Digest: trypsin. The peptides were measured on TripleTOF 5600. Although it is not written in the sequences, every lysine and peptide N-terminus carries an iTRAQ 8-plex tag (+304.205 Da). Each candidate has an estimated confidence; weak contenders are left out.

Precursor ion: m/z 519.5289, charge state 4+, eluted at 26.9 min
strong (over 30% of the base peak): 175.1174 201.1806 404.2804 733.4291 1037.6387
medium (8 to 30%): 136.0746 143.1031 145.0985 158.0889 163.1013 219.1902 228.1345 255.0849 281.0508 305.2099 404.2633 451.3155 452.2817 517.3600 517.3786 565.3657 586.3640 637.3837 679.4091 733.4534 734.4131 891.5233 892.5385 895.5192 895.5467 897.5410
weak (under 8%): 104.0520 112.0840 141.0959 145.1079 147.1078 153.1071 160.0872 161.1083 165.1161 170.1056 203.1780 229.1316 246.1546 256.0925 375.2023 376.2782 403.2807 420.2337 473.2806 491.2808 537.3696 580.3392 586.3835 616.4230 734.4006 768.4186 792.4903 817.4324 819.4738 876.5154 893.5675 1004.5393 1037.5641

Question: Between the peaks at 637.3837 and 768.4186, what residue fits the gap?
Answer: Here the gap is 131.0349, a match for methionine (M) with its residue mass of 131.0405.

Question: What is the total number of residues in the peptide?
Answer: It has 14 residues.

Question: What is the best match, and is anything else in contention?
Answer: VIVDGTDMTAMGEK
Chance of being right: 99%

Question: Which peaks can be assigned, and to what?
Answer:
104.05: M immonium
305.21: tag ion
376.28: a1
404.28: b1
420.23: y5(2+)
451.32: y1
517.36: b2
616.42: b3
637.38: y3
768.42: y4
1004.54: b7

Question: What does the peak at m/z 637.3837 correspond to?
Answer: Assignment for m/z 637.3837: y3, i.e. the last 3 residues (GEK), charge 1+.

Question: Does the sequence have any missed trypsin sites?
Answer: No.